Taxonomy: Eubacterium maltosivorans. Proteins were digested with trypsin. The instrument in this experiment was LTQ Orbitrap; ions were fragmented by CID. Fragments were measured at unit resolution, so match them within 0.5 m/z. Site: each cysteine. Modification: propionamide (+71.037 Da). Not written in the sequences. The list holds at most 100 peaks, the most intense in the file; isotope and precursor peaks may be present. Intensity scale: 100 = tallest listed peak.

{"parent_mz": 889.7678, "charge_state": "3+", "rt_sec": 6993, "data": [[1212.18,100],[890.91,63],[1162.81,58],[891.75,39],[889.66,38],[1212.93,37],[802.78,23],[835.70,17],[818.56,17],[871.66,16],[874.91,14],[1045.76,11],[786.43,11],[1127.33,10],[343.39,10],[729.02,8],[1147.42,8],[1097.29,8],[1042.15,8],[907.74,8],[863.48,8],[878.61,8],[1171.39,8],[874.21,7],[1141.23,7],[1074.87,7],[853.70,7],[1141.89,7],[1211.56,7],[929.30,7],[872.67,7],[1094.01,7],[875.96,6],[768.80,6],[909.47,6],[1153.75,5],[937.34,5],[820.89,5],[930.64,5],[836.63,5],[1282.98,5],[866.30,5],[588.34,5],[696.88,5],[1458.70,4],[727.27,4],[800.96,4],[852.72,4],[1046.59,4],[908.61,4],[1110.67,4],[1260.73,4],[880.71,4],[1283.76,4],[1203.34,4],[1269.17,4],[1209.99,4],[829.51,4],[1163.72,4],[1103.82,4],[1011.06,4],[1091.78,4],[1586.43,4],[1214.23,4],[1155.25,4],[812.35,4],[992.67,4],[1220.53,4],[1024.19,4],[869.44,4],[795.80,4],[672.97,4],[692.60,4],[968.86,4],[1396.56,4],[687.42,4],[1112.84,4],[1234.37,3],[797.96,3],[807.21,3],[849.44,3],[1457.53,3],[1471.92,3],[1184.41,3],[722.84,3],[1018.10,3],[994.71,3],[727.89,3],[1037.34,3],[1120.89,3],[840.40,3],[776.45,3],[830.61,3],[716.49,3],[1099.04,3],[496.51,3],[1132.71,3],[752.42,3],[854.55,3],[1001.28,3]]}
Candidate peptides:
  MIQAGEADIIVAGGMESMSGAAYAVPK [98%]
Molecular formula: C114H187N29O38S3
Calculated mass: 2666.2754 Da
Explained intensity: 29%
Bond coverage: 7 of 26
Protein: Acetyl-CoA acetyltransferase (CPZ25_015195, A0A4V1GMA6)
Protein positions: 102-128
Protein's organism: Eubacterium maltosivorans
Observed mass: 2666.282 Da
Identified fragments: 343.39 [y3], 729.02 [b15++], 929.30 [b9], 1045.76 [b22++], 1127.33 [b23++], 1162.81 [b24++], 1212.18 [y25++], 1212.93 [b25++], 1457.53 [b15]